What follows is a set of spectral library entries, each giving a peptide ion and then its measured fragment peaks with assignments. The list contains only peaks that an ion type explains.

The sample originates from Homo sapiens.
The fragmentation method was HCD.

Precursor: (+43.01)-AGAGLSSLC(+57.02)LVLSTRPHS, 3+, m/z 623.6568
186.087	12	internal GAG
215.113	17	a3
235.119	6	internal PH
242.150	6	internal AGL
243.108	61	b3
274.121	10	internal LC(+57.02)
299.171	7	internal GAGL
300.129	65	b4
340.161	24	y3
361.153	6	internal SLC(+57.02)
373.189	6	internal C(+57.02)LV
413.209	7	b5
496.257	11	y4
585.303	7	y10^2
597.311	22	y5
641.848	8	y11^2
684.340	77	y6
728.880	50	y13^2
785.419	12	y14^2
797.424	100	y7
813.933	32	b16^2
849.450	8	y16^2
877.962	15	y17^2
896.492	55	y8
1009.575	34	y9
1169.607	37	y10
1282.699	6	y11
Chance of being right: 0.99

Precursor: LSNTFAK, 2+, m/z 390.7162
120.081	4	Imm-F
129.103	6	y1-H2O
130.086	4	y1-NH3
147.113	6	y1
173.129	17	a2
200.139	2	y2-H2O
201.124	9	b2
202.083	2	internal SN
216.098	3	internal NT
218.150	11	y2
285.119	5	internal SNT-H2O
303.130	5	internal SNT
320.159	1	internal TFA
363.167	4	internal NTF
365.219	11	y3
434.203	3	internal NTFA
448.255	1	y4-H2O
450.199	2	internal SNTF
466.266	9	y4
562.296	3	y5-H2O
563.284	6	b5
580.309	32	y5
649.332	8	y6-H2O
650.318	7	y6-NH3
667.341	100	y6
Chance of being right: 0.99